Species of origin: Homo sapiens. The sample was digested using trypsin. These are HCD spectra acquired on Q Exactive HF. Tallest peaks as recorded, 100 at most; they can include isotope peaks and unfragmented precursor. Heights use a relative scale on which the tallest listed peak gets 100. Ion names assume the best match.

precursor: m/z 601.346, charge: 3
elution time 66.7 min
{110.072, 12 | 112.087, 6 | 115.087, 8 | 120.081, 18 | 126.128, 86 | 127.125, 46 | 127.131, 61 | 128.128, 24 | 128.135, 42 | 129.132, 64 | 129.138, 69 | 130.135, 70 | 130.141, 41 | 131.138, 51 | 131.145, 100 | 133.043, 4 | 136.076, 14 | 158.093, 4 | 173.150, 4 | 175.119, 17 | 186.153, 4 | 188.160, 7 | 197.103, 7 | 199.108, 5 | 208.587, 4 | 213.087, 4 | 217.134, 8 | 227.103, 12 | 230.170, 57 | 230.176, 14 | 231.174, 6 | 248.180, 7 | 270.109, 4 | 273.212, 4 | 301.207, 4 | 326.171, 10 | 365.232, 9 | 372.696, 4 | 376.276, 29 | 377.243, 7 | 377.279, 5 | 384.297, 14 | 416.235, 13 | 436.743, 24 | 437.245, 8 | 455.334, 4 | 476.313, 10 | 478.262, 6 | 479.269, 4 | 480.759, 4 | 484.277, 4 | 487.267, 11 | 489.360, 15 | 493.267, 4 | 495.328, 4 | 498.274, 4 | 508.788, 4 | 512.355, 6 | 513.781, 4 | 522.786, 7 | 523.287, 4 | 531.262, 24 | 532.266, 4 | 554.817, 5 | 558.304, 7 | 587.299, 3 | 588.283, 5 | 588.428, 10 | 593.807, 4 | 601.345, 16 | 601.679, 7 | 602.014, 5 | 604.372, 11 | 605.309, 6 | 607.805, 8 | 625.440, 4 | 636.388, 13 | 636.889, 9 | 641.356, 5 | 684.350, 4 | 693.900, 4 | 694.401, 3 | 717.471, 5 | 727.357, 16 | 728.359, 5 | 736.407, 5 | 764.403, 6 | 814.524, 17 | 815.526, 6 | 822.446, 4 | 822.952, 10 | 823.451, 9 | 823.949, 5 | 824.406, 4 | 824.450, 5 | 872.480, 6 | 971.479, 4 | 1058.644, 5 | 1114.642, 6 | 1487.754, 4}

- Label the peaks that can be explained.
  376.276 -> y1 +K[+229.1629]; 489.360 -> y2 +I; 588.428 -> y3 +V; 717.471 -> y4 +Q[+0.9840]; 814.524 -> y5 +P; 1058.644 -> y7 +PF; 636.388 -> y9++ +GR; 693.900 -> y10++ +D; 301.207 -> b1 +[+229.1629]-A; 416.235 -> b2 +D; 531.262 -> b3 +D; 588.283 -> b4 +G; 372.696 -> b5++ +R; 607.805 -> b9++; 727.357 -> b5-NH3; 824.406 -> b6-NH3; 971.479 -> b7-NH3; 273.212 -> a1; 601.345 -> p+++; 326.171 -> int. PQ[+0.9840]V; 112.087 -> imm. R-NH3; 120.081 -> imm. F; 230.170 -> cleaved tag; 126.128 -> reporter ion; 127.125 -> reporter ion; 127.131 -> reporter ion; 128.128 -> reporter ion; 128.135 -> reporter ion; 129.132 -> reporter ion; 129.138 -> reporter ion; 130.135 -> reporter ion; 130.141 -> reporter ion; 131.138 -> reporter ion; 131.145 -> reporter ion; 231.174 -> cleaved tag 13C; 377.279 -> y1 13C; 532.266 -> b3 13C; 601.679 -> p+++ 13C; 602.014 -> p+++ 13C2; 636.889 -> y9++ 13C; 694.401 -> y10++ 13C; 728.359 -> b5-NH3 13C; 815.526 -> y5 13C

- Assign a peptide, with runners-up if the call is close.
  [+229.1629]-ADDGRPFPQ[+0.9840]VIK[+229.1629] - 99%

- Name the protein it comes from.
  Fructose-bisphosphate aldolase A (ALDOA, P04075), residues 88 to 99.